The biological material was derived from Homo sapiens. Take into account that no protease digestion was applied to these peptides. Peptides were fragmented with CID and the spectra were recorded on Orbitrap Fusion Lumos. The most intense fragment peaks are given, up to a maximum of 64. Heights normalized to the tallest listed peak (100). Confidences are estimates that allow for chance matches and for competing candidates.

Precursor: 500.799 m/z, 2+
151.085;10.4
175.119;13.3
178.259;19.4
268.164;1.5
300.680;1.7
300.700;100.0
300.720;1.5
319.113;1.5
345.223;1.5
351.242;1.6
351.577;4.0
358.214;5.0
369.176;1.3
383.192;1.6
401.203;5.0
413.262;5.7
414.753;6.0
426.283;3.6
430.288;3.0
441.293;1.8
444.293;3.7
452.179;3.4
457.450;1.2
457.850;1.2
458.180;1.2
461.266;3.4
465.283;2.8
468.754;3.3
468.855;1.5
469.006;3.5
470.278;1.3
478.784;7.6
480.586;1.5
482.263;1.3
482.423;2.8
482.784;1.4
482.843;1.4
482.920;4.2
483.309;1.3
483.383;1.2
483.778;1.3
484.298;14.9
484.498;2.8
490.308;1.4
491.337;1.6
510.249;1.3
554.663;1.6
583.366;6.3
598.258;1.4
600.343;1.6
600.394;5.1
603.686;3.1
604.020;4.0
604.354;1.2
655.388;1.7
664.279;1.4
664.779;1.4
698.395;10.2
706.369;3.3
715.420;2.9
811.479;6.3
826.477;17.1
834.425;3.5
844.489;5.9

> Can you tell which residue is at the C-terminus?
Arginine (R)

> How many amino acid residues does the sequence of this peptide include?
9 residues long.

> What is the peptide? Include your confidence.
ATLDVAVRR (high, 99%)

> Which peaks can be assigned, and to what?
300.700: y5²⁺; 826.477: b8; 484.298: y4-NH3; 175.119: y1; 698.395: y6-NH3; 583.366: y5-NH3; 811.479: y7-NH3; 414.753: y7²⁺; 413.262: y3-NH3; 600.394: y5; 401.203: b4; 358.214: y6²⁺; 426.283: internal VAVR; 430.288: y3; 715.420: y6; 465.283: y8²⁺; 383.192: b4-H2O; 268.164: b3-H2O; 482.263: b5-H2O